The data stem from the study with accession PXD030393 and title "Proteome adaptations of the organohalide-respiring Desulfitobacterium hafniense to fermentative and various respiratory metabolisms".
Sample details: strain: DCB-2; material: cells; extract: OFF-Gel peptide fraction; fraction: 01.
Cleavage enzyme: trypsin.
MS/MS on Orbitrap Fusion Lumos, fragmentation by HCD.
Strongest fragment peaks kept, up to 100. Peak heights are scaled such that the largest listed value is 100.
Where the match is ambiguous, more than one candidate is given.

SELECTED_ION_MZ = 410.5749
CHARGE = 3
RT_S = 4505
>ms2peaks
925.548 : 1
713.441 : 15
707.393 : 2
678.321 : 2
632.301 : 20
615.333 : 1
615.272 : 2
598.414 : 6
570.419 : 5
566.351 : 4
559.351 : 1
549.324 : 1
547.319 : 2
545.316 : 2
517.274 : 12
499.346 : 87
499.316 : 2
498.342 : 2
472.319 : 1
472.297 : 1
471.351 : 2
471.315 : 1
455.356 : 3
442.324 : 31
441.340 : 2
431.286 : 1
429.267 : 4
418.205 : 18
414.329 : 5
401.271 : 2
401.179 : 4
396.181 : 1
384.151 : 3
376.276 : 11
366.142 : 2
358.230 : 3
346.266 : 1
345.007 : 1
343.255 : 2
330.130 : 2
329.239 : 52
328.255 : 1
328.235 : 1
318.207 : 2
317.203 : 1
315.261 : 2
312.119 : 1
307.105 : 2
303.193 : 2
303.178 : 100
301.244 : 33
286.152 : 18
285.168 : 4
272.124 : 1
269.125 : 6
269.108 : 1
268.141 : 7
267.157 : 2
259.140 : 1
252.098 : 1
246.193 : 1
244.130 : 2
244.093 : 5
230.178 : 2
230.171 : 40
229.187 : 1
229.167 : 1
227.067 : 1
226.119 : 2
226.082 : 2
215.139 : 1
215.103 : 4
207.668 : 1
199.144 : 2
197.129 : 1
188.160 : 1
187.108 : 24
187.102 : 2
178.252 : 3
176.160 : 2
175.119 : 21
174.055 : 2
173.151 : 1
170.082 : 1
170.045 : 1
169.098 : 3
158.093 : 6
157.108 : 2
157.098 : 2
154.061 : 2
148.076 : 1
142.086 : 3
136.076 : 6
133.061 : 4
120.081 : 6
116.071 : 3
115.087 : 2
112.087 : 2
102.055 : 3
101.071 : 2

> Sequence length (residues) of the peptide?
The peptide is 9 residues long.

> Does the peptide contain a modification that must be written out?
Yes, it carries a TMT 6/10/11-plex tag on the N-terminus.

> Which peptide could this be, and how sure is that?
[TMT6plex]-VIGVDVDQR
Assignment confidence: 0.99
Not ruled out: nothing close

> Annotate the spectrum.
175.119 y1 | 303.178 y2 | 418.205 y3 | 517.274 y4 | 259.140 y4(2+) | 632.301 y5 | 329.239 b1 | 442.324 b2 | 499.346 b3 | 598.414 b4 | 713.441 b5 | 157.108 y1-H2O | 158.093 y1-NH3 | 285.168 y2-H2O | 286.152 y2-NH3 | 401.179 y3-NH3 | 615.272 y5-NH3 | 301.244 a1 | 414.329 a2 | 471.351 a3 | 570.419 a4 | 157.098 internal-GV | 187.108 internal-VD-CO | 215.103 internal-VD | 244.093 internal-DQ | 272.124 internal-GVD | 330.130 internal-DVD | 101.071 imm. Q | 112.087 imm. R-NH3 | 230.171 whole tag

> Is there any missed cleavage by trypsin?
No, none.

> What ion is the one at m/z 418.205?
It is y3 at m/z 418.205: the last 3 residues (DQR), charge 1+.